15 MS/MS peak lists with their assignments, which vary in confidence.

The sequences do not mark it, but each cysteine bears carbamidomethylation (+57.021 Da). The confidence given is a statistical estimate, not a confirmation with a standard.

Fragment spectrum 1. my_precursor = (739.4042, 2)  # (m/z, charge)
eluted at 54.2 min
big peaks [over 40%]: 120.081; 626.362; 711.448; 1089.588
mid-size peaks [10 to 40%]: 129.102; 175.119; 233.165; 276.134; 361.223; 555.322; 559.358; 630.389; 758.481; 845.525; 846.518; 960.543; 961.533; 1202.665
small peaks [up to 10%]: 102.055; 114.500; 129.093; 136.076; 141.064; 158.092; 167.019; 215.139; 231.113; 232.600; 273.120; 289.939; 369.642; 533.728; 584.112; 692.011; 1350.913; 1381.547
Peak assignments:
ion	m/z
y1	175.119
y5	559.358
y6	630.389
y7	758.481
y8	845.525
y9	960.543
y10	1089.588
y11	1202.665
b3	276.134
y1-17	158.092
int. TL	215.139
imm. E	102.055
imm. F	120.081
Candidate: AGFIEDSKATLGLR, secure
Monoisotopic mass: 1476.7936 Da; Mass error: +0.1 ppm; Bonds covered: 8 of 13

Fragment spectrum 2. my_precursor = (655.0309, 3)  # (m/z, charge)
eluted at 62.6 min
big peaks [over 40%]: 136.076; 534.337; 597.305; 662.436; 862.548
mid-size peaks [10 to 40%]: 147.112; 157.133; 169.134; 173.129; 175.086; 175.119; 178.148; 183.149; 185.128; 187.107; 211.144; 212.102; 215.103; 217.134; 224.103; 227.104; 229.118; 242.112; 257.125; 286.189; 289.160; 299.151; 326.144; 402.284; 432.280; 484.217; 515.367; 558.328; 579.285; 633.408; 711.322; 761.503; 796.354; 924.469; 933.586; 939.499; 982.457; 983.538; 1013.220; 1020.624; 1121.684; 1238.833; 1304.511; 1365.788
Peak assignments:
ion	m/z
y1	147.112
y3	402.284
y4	515.367
y5	662.436
y6	761.503
y7	862.548
y8	933.586
y9	1020.624
y10	1121.684
y12	1365.788
b2	211.144
b6	597.305
y2-17	286.189
b6-18	579.285
b9-18	924.469
a2	183.149
int. PNN	326.144
int. PNNSA	484.217
Candidate: LPNNSAPFTSATVFIVRK as its M+1 isotope, secure
Monoisotopic mass: 1961.0734 Da; Bonds covered: 11 of 17

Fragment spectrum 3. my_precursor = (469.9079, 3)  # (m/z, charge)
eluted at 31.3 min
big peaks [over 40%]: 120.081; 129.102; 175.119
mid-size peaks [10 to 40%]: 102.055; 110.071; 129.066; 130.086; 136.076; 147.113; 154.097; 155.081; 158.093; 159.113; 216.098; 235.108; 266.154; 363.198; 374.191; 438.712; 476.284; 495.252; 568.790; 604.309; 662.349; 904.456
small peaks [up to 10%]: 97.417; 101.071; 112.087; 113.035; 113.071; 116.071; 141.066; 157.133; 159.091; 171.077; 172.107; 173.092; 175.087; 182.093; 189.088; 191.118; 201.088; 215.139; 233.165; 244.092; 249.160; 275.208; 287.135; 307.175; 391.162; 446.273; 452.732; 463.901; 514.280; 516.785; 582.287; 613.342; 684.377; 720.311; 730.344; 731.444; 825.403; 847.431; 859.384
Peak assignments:
ion	m/z
y1	175.119
y4^2	266.154
y6^2	374.191
y7^2	438.712
y8^2	495.252
y9^2	568.790
y10^2	604.309
y1-17	158.093
y2-17	287.135
y4-17	514.280
b2-18	182.093
b7-17	730.344
b8-17	859.384
a1	101.071
a2	172.107
p-17^3	463.901
imm. E	102.055
imm. R-17	112.087
imm. F	120.081
Candidate: QAAFLESEARER as its M+1 isotope, secure
Monoisotopic mass: 1405.6950 Da; Bonds covered: 7 of 11

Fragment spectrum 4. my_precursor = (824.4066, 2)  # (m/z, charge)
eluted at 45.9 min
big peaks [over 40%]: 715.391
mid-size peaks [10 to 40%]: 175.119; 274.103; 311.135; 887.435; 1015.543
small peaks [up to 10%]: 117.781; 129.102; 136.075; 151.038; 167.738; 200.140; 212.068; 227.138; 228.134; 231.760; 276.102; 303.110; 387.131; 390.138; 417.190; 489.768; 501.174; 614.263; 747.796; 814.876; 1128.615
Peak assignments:
ion	m/z
y1	175.119
y6	715.391
y8	887.435
y9	1015.543
y10	1128.615
b3	274.103
y3-17	417.190
b4-18	387.131
b5-18	501.174
b6-18	614.263
int. NL-28	200.140
int. NL	228.134
int. SGM	276.102
int. GMN	303.110
Candidate: ESGMNLKGDPLAMQR as its M+1 isotope, probable
Monoisotopic mass: 1645.7916 Da; Bonds covered: 6 of 14

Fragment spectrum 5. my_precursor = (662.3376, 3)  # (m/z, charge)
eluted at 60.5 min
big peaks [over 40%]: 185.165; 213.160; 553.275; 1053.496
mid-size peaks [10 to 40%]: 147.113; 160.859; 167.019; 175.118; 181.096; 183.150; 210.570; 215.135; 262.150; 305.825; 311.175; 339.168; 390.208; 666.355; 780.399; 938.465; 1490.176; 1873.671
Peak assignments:
ion	m/z
y1	175.118
y2	262.150
y3	390.208
y4	553.275
y5	666.355
y6	780.399
y8	938.465
y9	1053.496
b2	213.160
a2	185.165
Candidate: VLYSTGPTIN[Deamidated]GTNLYQSR, probable
Monoisotopic mass: 1983.9902 Da; Mass error: +0.4 ppm; Bonds covered: 9 of 17

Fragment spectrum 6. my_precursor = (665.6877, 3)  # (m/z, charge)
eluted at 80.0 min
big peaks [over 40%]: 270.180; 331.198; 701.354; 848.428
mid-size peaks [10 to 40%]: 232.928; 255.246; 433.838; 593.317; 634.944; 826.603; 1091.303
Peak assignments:
ion	m/z
y3	331.198
y7	701.354
y8	848.428
b3	270.180
Candidate: LGVAPLTSMYLFGANQPSK as its M+1 isotope, uncertain

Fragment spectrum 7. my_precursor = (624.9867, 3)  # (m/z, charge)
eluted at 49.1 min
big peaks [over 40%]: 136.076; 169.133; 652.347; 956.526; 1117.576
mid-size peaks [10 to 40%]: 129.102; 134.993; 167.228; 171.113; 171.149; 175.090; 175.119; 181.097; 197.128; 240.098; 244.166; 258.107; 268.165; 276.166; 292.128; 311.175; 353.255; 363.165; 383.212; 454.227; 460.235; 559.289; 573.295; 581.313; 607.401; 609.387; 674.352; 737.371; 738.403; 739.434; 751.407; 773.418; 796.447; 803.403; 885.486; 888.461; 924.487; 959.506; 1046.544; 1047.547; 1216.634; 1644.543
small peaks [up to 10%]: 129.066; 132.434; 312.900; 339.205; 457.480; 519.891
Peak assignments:
ion	m/z
y1	175.119
y5	581.313
y6	652.347
y7	751.407
y8	888.461
y9	959.506
y10	1046.544
y11	1117.576
y11^2	559.289
y12	1216.634
y14^2	737.371
a2	175.090
int. PVEQ	454.227
imm. Y	136.076
y10 isotope	1047.547
Candidate: AMPVEQVASAHVAYSGVR as its M+1 isotope, secure
Monoisotopic mass: 1870.9360 Da; Bonds covered: 10 of 17

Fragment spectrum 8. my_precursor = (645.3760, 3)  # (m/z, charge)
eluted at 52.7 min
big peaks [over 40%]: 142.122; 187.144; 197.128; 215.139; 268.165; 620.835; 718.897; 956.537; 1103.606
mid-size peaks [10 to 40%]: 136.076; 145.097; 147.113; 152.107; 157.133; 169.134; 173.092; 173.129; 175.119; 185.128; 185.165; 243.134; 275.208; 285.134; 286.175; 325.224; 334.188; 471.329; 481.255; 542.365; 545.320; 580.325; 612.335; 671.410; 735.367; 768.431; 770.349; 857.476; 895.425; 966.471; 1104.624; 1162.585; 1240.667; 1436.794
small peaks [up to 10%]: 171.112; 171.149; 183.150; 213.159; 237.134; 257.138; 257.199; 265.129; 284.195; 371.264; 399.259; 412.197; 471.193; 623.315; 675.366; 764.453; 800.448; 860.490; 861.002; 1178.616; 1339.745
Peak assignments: no assignments
Candidate: no reliable match

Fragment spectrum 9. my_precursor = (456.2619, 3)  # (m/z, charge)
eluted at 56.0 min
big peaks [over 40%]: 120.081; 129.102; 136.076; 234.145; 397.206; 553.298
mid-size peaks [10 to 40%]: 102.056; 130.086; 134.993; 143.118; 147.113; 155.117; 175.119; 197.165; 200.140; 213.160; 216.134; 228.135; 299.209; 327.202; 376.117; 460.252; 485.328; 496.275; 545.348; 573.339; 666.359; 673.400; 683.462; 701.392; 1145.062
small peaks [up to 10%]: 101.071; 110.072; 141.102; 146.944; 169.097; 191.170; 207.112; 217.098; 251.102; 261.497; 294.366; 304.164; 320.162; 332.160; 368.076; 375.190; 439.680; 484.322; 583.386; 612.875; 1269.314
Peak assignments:
ion	m/z
y1	147.113
y2	234.145
y3	397.206
y4	496.275
y5	553.298
b3	460.252
b4	573.339
b6	701.392
y1-18	129.102
y1-17	130.086
y2-18	216.134
a6	673.400
int. GLG	228.135
int. GVY	320.162
int. GLGV	327.202
imm. Y	136.076
Candidate: KIW[Dioxidation]LAGLGVYSK, probable
Monoisotopic mass: 1365.7656 Da; Mass error: -1.3 ppm; Bonds covered: 8 of 11

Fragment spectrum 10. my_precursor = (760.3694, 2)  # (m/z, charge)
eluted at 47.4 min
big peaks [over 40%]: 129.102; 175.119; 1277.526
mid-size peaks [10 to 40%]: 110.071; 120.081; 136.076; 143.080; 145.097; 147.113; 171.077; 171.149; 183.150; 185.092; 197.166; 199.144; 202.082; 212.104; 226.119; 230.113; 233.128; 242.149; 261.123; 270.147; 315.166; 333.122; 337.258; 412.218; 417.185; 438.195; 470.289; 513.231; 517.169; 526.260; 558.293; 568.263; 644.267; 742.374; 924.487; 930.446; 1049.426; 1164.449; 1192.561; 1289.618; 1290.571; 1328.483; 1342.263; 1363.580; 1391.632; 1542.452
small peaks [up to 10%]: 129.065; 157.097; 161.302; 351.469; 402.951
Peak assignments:
ion	m/z
y1	175.119
y4	526.260
y8	1049.426
y9	1164.449
y10	1277.526
b4	470.289
b3-18	337.258
imm. F	120.081
imm. Y	136.076
Candidate: KLLDECSFSYTR as its M+1 isotope, probable
Monoisotopic mass: 1517.7184 Da; Bonds covered: 5 of 11

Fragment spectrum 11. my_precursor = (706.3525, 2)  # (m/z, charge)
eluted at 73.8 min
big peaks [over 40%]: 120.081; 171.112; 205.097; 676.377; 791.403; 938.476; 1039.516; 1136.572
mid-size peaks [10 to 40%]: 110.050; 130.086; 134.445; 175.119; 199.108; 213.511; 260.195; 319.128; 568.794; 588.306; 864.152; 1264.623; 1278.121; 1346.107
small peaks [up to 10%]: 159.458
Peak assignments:
ion	m/z
y1	175.119
y5	676.377
y6	791.403
y7	938.476
y8	1039.516
y9	1136.572
y9^2	568.794
y11	1264.623
b2	205.097
int. PT-28	171.112
int. PT	199.108
imm. F	120.081
Candidate: FGAPTFDAW[Dioxidation]IVR, probable
Monoisotopic mass: 1410.6932 Da; Mass error: -1.9 ppm; Bonds covered: 8 of 11

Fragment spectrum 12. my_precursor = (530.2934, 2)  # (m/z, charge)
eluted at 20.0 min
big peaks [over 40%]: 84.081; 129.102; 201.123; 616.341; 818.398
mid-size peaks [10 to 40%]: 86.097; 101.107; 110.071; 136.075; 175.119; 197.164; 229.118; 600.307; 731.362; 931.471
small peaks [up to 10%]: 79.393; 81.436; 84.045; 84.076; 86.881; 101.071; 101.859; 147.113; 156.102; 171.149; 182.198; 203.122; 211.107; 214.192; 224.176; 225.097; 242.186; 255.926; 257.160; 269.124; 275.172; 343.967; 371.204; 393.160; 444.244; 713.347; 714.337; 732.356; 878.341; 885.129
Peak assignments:
ion	m/z
y1	175.119
y6	616.341
y7	731.362
y8	818.398
b2	242.186
b4	444.244
y7-17	714.337
b2-18	224.176
a1	101.107
a2	214.192
imm. E-18	84.045
imm. K-17	84.081
imm. L/I	86.097
Candidate: KISN[Deamidated]GVGVER, secure
Monoisotopic mass: 1058.5720 Da; Mass error: +0.2 ppm; Bonds covered: 4 of 9

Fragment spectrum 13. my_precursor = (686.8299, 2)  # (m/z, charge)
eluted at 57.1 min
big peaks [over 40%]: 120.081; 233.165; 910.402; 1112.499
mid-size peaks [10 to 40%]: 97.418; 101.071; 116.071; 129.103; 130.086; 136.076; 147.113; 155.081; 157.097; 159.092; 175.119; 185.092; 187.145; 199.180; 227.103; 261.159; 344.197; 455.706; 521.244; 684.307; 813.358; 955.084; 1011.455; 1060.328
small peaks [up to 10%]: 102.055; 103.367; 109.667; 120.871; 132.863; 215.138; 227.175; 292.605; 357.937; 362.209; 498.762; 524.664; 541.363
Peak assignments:
ion	m/z
y1	175.119
y4	521.244
y5	684.307
y6	813.358
y7	910.402
y7^2	455.706
y8	1011.455
y9	1112.499
b2	261.159
b3	362.209
b3-18	344.197
a2	233.165
int. PE	227.103
imm. E	102.055
imm. F	120.081
imm. Y	136.076
imm. W	159.092
Candidate: IFTTPEYAGW[Dioxidation]R, probable
Monoisotopic mass: 1371.6459 Da; Mass error: -0.5 ppm; Bonds covered: 7 of 10

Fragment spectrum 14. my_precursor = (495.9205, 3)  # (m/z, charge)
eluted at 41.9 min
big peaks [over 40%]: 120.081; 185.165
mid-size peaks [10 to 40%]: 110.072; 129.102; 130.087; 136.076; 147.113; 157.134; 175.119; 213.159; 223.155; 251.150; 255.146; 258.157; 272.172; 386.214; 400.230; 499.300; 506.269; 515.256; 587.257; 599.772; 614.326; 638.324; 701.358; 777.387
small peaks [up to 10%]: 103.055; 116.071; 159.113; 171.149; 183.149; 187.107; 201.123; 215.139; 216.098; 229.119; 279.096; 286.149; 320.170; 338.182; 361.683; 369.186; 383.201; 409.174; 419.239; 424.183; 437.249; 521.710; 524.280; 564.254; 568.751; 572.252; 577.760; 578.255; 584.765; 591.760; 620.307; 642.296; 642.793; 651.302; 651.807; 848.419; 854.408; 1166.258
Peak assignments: no assignments
Candidate: unidentified

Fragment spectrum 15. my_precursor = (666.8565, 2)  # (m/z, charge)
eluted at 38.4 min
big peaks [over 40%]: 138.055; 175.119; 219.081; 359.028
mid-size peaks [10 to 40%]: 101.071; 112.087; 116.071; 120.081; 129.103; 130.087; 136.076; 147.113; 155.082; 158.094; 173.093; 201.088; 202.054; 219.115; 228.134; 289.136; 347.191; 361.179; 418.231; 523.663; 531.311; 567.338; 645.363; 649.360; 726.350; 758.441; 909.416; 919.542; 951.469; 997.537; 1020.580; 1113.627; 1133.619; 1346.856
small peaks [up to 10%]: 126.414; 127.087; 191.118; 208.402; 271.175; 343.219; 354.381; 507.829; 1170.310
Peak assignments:
ion	m/z
y1	147.113
y3	347.191
y4	418.231
y5	531.311
y6	645.363
y7	758.441
y10	1113.627
b2	219.081
y1-18	129.103
y1-17	130.087
y9-17	997.537
b2-64	155.082
imm. Q	101.071
Candidate: AM[Oxidation]VQQINLAAEK as its M+1 isotope, uncertain; alternatively AM[Oxidation]VQQINIAAEK as its M+1 isotope, uncertain

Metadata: Digestion protease: trypsin. Acquisition details: instrument Q Exactive, fragmentation HCD.